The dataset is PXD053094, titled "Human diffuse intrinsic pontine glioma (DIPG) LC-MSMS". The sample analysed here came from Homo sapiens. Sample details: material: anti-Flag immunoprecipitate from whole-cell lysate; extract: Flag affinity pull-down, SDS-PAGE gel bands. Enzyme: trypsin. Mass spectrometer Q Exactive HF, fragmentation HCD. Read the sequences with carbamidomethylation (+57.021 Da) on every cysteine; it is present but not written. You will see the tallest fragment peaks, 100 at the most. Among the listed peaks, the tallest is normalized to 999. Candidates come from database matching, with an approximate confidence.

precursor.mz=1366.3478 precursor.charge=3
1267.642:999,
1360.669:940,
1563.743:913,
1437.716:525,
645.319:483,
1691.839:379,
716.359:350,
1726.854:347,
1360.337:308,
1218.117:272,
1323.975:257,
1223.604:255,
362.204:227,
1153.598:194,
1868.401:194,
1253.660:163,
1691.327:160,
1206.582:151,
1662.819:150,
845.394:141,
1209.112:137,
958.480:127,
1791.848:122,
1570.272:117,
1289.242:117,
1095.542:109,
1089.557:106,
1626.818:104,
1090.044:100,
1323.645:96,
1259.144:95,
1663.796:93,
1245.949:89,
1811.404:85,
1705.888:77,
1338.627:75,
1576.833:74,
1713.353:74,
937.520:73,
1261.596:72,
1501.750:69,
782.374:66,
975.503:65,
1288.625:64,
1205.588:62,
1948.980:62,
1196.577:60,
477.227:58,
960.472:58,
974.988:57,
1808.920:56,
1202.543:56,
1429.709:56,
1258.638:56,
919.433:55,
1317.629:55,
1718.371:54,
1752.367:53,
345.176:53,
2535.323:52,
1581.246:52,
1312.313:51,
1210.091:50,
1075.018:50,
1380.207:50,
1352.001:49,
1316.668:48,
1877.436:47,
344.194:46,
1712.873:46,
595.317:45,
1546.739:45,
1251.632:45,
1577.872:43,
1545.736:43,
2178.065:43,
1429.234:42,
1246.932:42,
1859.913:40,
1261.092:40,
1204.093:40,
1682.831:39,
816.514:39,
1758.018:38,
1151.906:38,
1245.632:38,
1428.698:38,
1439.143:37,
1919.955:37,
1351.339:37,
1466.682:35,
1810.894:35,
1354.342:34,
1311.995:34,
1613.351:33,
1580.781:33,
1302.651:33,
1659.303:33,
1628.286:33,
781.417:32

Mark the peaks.
y(3) +QSK (362.204), y(4) +D (477.227), y(6) +PA (645.319), y(7) +A (716.359), y(8) +E (845.394), y(9) +L (958.480), y(10) +H (1095.542), y(11) +Q (1223.604), y(12) +D (1338.627), y(13) +Q (1466.682), y(14) +P (1563.743), y(14)++ (782.374), y(15) +V (1662.819), y(16) +E (1791.848), y(17) +K (1919.955), y(17)++ (960.472), y(19)++ +TQ (1075.018), y(21)++ +NE (1196.577), y(22)++ +E (1261.092), y(28)++ (1580.781), y(35)+++ (1323.645), b(3) +KSE (345.176), b(5) +HL (595.317), b(7) +SV (781.417), b(8) +R (937.520), b(14) (1576.833), b(15) +E (1705.888), b(17) +NE (1948.980), b(17)++ (974.988), b(19) +TQ (2178.065), b(19)++ (1089.557), b(20)++ +K (1153.598), b(21)++ +E (1218.117), b(22)++ +V (1267.642), b(24)++ +PQ (1380.207), b(25)++ +D (1437.716), b(26)++ +Q (1501.750), b(27)++ +H (1570.272), b(28)++ +L (1626.818), b(29)++ +E (1691.327), b(30)++ +A (1726.854), b(32)++ +PA (1810.894), b(33)++ +D (1868.401), y(3)-H2O (344.194), y(11)-H2O (1205.588), y(11)-NH3 (1206.582), y(14)-H2O (1545.736), y(14)-NH3 (1546.739), b(21)-H2O++ (1209.112), b(22)-H2O++ (1258.638), b(22)-NH3++ (1259.144), b(25)-H2O++ (1428.698), b(29)-NH3++ (1682.831), b(30)-NH3++ (1718.371), b(33)-NH3++ (1859.913), parent-H2O+++ (1360.337), parent-NH3+++ (1360.669), y(22)++ isotope (1261.596), y(35)+++ isotope (1323.975), b(29)++ isotope (1691.839), b(32)++ isotope (1811.404)

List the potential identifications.
KSEHLSVRPQTALEENETQKEVPQDQHLEAPADQSK
Confidence in the match: 0.99